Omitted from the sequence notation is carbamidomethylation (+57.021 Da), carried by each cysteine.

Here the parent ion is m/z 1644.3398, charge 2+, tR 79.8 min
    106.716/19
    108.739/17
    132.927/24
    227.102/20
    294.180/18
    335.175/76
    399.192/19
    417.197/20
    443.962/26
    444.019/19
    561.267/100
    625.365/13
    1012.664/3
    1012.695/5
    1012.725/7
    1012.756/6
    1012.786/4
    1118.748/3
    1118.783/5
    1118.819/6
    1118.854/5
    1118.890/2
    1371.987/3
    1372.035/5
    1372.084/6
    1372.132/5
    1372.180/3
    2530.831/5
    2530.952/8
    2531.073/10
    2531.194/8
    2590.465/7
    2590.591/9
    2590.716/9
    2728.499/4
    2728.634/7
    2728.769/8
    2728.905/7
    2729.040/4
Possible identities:
* SDITITDPLSQGILAQAQYATPMPTIPEMGK: 0.60
Measured neutral mass: 3286.665 Da
Fragment matches: 227.102: PE internal | 335.175: y3 | 399.192: b4-H2O | 417.197: b4 | 561.267: y5

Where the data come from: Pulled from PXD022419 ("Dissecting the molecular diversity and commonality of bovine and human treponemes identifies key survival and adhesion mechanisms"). Recorded for this sample: material: cell pellet. enzyme=trypsin. The peptides were measured on Q Exactive.